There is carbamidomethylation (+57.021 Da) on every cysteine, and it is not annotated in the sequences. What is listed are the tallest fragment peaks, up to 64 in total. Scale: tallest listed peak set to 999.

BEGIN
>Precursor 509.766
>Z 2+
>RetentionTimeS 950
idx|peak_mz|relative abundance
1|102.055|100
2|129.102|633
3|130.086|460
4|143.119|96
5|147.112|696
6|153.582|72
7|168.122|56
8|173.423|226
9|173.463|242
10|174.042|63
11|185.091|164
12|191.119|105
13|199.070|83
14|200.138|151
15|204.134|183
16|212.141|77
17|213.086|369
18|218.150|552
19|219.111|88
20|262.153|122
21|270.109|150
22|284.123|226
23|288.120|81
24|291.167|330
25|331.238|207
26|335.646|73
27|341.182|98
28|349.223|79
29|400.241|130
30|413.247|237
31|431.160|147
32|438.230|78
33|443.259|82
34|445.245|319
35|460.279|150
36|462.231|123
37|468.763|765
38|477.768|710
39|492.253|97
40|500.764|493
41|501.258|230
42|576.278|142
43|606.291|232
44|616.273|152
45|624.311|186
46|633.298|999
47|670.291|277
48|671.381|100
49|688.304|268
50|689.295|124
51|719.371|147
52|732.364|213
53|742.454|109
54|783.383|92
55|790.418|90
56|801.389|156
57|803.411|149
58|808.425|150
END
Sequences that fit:
  [Delta:H(2)C(2)]-EGAM[Oxidation]KEIAK (prob. 0.80)
  something else (prob. 0.20)
Measured neutral mass: 1017.517 Da
Interpreted peaks:
mz,ion
102.055,E immonium
129.102,y1-H2O
130.086,y1-NH3
147.112,y1
185.091,a2
200.138,y2-H2O
213.086,b2
218.150,y2
284.123,b3
331.238,y3
335.646,b6-H2O 2+
431.160,b4
460.279,y4
477.768,p-CH4SO 2+
500.764,p-H2O 2+
501.258,p-NH3 2+
670.291,b6-H2O
688.304,b6
783.383,b7-H2O
801.389,b7
808.425,b8-CH4SO

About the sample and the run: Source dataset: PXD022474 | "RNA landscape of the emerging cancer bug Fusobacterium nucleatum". The specimen is from Fusobacterium nucleatum subsp. nucleatum ATCC 23726. Recorded for this sample: strain: ATCC 23726. Protease for the digest: trypsin. Instrument and fragmentation method: Orbitrap Fusion, HCD.